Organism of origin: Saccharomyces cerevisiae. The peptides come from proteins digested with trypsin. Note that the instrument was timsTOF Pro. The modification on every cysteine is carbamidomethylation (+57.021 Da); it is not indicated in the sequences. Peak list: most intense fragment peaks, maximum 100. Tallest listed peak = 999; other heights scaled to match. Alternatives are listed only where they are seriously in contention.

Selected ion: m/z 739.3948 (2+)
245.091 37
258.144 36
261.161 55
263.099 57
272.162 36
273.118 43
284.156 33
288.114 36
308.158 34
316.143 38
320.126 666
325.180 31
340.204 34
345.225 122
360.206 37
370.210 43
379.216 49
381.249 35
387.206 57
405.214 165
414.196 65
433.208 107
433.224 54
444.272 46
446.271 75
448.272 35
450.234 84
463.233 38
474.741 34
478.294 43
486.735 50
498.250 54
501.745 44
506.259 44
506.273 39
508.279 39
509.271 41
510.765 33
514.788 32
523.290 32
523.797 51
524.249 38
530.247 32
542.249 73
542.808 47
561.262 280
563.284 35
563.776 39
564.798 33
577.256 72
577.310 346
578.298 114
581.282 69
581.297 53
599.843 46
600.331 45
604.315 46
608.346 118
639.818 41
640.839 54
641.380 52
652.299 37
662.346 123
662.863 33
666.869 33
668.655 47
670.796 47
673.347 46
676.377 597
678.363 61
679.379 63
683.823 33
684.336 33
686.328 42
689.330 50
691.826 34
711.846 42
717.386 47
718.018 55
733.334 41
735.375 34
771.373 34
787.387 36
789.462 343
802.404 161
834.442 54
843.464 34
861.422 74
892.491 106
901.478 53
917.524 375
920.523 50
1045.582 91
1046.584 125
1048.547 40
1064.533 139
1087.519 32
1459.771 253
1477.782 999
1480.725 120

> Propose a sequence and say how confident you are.
FDGLQQIVMTGLR
Chance of being right: 0.99

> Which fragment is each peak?
* 245.091 = b2-H2O
* 263.099 = b2
* 272.162 = int. TGL
* 320.126 = b3
* 345.225 = y3
* 370.210 = int. LQQ
* 405.214 = a4
* 414.196 = int. DGLQ
* 433.208 = b4
* 446.271 = y4
* 514.788 = y9-NH3(2+)
* 523.290 = y9(2+)
* 561.262 = b5
* 577.310 = y5
* 599.843 = y11-NH3(2+)
* 608.346 = y11(2+)
* 676.377 = y6
* 689.330 = b6
* 789.462 = y7
* 802.404 = b7
* 901.478 = b8
* 917.524 = y8
* 1045.582 = y9
* 1477.782 = precursor

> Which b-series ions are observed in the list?
b2, b3, b4, b5, b6, b7 and b8.

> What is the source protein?
Cell morphogenesis protein PAG1 (TAO3, P40468), residues 1958 to 1970.

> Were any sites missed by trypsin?
None.